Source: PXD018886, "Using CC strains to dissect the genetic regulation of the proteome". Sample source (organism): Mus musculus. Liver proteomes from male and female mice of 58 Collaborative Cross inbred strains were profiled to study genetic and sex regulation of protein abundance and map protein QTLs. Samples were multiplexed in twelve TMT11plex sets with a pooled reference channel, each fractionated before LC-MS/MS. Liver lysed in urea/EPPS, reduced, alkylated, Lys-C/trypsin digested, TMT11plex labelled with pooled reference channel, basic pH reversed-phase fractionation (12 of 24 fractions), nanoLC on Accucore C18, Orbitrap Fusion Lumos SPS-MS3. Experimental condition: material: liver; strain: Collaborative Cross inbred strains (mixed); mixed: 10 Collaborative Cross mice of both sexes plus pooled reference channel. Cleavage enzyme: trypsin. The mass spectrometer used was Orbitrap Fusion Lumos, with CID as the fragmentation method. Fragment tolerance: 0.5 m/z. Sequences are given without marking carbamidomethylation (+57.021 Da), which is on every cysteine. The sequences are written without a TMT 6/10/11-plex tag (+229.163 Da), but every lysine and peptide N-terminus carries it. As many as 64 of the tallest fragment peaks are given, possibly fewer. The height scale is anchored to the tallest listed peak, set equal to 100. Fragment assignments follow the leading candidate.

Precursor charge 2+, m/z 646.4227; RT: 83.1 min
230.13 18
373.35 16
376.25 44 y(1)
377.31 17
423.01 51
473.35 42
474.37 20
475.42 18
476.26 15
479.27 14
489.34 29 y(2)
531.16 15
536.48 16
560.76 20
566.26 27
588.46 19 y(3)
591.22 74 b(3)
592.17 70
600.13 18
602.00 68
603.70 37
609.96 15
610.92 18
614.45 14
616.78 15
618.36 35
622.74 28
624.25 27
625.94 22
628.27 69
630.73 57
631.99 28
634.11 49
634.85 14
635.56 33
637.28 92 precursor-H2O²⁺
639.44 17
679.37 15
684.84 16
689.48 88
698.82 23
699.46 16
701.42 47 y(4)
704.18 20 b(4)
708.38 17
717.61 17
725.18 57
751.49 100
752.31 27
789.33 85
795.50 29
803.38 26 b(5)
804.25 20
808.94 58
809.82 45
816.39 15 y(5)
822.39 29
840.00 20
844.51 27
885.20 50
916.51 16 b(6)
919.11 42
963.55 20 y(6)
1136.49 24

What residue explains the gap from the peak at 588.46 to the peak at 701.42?
Measured gap 112.96 versus residue mass 113.08: a match to leucine or isoleucine (L/I).

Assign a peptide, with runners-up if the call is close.
VFDIVLK
ID confidence: near certain

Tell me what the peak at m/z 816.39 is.
m/z 816.39 represents y(5), namely the last 5 residues (DIVLK), charge 1+.

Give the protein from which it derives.
Pyrin and HIN domain-containing protein 1-like (Ifi214, Q504N7), residues 271 to 277; the same sequence is also encoded elsewhere (other genes: 1).

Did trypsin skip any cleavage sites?
No missed sites.